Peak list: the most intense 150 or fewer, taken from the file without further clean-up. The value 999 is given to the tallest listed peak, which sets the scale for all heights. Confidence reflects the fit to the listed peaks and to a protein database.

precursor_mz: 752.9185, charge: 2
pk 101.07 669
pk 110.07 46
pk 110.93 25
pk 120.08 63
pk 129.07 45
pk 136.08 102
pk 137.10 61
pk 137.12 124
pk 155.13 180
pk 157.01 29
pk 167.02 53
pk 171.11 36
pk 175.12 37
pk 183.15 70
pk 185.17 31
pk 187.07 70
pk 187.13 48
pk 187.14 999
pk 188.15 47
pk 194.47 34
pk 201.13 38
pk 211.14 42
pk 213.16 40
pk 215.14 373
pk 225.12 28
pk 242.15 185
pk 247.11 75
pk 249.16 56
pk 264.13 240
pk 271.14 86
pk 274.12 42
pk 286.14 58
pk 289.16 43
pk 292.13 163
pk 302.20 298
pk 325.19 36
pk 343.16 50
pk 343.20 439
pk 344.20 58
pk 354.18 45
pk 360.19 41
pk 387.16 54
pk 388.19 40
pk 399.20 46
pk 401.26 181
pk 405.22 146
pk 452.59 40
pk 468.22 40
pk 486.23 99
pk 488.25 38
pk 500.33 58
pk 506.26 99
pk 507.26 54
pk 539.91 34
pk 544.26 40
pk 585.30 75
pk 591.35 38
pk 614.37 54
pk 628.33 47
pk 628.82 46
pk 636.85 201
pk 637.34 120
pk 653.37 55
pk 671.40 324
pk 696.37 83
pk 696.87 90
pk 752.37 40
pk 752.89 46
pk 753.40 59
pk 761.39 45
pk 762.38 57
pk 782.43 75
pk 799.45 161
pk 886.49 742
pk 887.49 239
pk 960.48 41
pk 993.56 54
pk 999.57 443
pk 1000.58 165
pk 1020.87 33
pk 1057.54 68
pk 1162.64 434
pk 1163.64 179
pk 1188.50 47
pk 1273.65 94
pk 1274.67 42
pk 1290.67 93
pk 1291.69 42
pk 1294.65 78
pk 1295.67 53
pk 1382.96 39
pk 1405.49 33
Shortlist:
1. TLQYLSQGNVVFK(+8): 99%
Mods: a heavy SILAC label on K13
Calculated mass: 1503.8177 Da
Precursor mass error: +3.2 ppm
Share of listed intensity explained: 73%
Bond coverage: 11 of 12
Source protein: Small ribosomal subunit protein mS25 (MRPS25, P82663)
Species: Homo sapiens
Peak identities:
mz,ion
187.14,a2
886.49,y8
101.07,immonium Q
999.57,y9
343.20,b3
1162.64,y10
215.14,b2
671.40,y6
302.20,y2
264.13,internal-QY-CO
887.49,y8 iso1
636.85,y11-H2O++
242.15,internal-LQ
401.26,y3
155.13,y1
1163.64,y10 iso1
1000.58,y9 iso1
292.13,internal-QY
799.45,y7
137.12,y1-H2O
637.34,y11-H2O++ iso1
136.08,immonium Y
506.26,b4
271.14,internal-GNV
782.43,y7-NH3
120.08,immonium F
344.20,b3 iso1
500.33,y4
507.26,b4 iso1
614.37,y5
387.16,internal-SQGN
188.15,a2 iso1
399.20,internal-QGNV
488.25,b4-H2O
201.13,internal-LS
325.19,b3-H2O

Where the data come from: The biological material was derived from Homo sapiens. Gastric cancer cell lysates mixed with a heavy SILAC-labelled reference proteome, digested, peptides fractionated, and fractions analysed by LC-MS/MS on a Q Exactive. Sample conditions: strain: SNU-1; material: cells; health: stomach cancer; fraction: fraction 7. Proteins were subjected to digestion with trypsin. Instrument and fragmentation method: Q Exactive, HCD.